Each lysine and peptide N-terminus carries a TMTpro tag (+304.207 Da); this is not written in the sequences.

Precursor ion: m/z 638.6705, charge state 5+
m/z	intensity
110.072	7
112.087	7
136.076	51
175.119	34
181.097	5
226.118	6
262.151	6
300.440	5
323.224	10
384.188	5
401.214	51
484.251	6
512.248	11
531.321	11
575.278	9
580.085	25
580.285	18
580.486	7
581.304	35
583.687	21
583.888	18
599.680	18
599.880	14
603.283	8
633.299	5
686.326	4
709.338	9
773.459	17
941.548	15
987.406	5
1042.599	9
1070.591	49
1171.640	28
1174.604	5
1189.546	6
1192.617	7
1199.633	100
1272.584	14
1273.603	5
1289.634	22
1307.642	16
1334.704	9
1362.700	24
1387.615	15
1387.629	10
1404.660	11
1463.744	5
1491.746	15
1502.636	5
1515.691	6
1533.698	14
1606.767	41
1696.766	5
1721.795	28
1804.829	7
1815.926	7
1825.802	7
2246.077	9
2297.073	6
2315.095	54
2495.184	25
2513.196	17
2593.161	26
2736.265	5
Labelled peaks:
175.12 y1
401.21 y3
773.46 b4
941.55 b6
1070.59 b7
1199.63 b8
1362.70 b9
1491.75 b10
1606.77 b11
1721.80 b12
384.19 y3-NH3
484.25 y4-H3PO4
581.30 y5-H3PO4
1189.55 y9-H3PO4
531.32 b2-NH3
1804.83 b13-H3PO4
2246.08 b16-H3PO4
1042.60 a7
1171.64 a8
1334.70 a9
1463.74 a10
226.12 int PQ
112.09 imm. R-NH3
136.08 imm. Y
Candidate: SRPQPAEEYEDDT(ph)ERRS(ph)PT(ph)PER (almost certain, 98%)
PTMs: phosphorylation on T13, phosphorylation on S17 and phosphorylation on T19; Formula: C116[13C]7H197N36[15N]2O55P3; Intensity explained: 54%; Cleavages seen: 10 of 21; Protein: Titin (TTN, Q8WZ42); Protein's organism: Homo sapiens; Measured neutral mass: 3188.316 Da; Order not shown by the fragments: S1-Q4, P5-A6, T13-T19, P20-E21

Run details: Biological source: Homo sapiens. Experimental condition: material: left ventricular myocardium. Enzyme used for proteolysis: trypsin. Acquisition was done on Q Exactive HF-X. The software merged each recognised isotope cluster into one peak at charge 1.